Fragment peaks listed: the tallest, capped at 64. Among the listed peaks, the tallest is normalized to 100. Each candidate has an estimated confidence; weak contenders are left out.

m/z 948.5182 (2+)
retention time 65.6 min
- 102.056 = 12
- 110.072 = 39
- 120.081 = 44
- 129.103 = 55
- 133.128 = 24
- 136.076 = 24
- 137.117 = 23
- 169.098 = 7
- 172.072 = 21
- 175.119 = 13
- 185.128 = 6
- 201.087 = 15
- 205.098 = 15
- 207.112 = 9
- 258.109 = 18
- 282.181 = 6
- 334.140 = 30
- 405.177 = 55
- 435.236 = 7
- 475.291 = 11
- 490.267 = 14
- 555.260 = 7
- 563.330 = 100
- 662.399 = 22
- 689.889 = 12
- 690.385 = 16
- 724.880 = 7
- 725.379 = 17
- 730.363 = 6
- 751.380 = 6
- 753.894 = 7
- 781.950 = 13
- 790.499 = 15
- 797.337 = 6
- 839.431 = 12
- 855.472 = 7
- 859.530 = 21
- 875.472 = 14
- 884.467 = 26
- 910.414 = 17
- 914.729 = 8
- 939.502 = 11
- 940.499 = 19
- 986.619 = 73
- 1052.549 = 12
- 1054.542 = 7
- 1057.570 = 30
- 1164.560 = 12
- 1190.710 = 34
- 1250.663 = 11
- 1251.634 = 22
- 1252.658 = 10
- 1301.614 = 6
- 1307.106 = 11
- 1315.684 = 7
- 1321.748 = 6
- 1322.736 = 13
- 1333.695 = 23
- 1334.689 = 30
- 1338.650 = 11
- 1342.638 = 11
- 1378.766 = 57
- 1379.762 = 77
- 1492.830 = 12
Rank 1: FGEAIGMGFPVKVPYRK (near certain, 99%)
Mods: none
Calculated mass: 1895.0128 Da
Matched intensity: 62%
Protein's organism: Homo sapiens
Precursor neutral mass: 1895.022 Da
Stretches of unproven order: F1-G2, G8-F9, P10-V11, P14-R16
Explained peaks:
- 102.056 = 12 = imm E
- 110.072 = 39 = unknown
- 120.081 = 44 = imm F
- 129.103 = 55 = y1-18
- 133.128 = 24 = unknown
- 136.076 = 24 = imm Y
- 137.117 = 23 = unknown
- 169.098 = 7 = unknown
- 172.072 = 21 = unknown
- 175.119 = 13 = unknown
- 185.128 = 6 = int AI
- 201.087 = 15 = int EA
- 205.098 = 15 = b2
- 207.112 = 9 = unknown
- 258.109 = 18 = int GEA
- 282.181 = 6 = unknown
- 334.140 = 30 = b3
- 405.177 = 55 = b4
- 435.236 = 7 = unknown
- 475.291 = 11 = unknown
- 490.267 = 14 = unknown
- 555.260 = 7 = unknown
- 563.330 = 100 = y4
- 662.399 = 22 = y5
- 689.889 = 12 = y12^2+
- 690.385 = 16 = y12^2+ isotope
- 724.880 = 7 = unknown
- 725.379 = 17 = unknown
- 730.363 = 6 = unknown
- 751.380 = 6 = unknown
- 753.894 = 7 = unknown
- 781.950 = 13 = y14^2+
- 790.499 = 15 = y6
- 797.337 = 6 = unknown
- 839.431 = 12 = unknown
- 855.472 = 7 = unknown
- 859.530 = 21 = unknown
- 875.472 = 14 = b16^2+
- 884.467 = 26 = unknown
- 910.414 = 17 = b9
- 914.729 = 8 = unknown
- 939.502 = 11 = precursor-18^2+
- 940.499 = 19 = unknown
- 986.619 = 73 = y8
- 1052.549 = 12 = unknown
- 1054.542 = 7 = unknown
- 1057.570 = 30 = unknown
- 1164.560 = 12 = unknown
- 1190.710 = 34 = y10
- 1250.663 = 11 = unknown
- 1251.634 = 22 = unknown
- 1252.658 = 10 = unknown
- 1301.614 = 6 = unknown
- 1307.106 = 11 = unknown
- 1315.684 = 7 = b13-18
- 1321.748 = 6 = y11
- 1322.736 = 13 = unknown
- 1333.695 = 23 = b13
- 1334.689 = 30 = b13 isotope
- 1338.650 = 11 = unknown
- 1342.638 = 11 = unknown
- 1378.766 = 57 = y12
- 1379.762 = 77 = y12 isotope
- 1492.830 = 12 = unknown

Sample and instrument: This one is from Homo sapiens. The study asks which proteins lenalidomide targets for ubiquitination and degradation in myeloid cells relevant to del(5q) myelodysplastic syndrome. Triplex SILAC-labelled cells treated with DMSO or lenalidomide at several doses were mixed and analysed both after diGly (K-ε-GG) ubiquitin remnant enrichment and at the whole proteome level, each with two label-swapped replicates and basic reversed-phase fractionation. Recorded for this sample: extract: whole proteome; method: triplex SILAC (light/medium/heavy), basic reversed-phase fractionation, Q Exactive; silac mix: light DMSO, medium lenalidomide 1 uM, heavy lenalidomide 10 uM; fraction: 04. The proteins underwent trypsin digestion. The fragments were produced by HCD.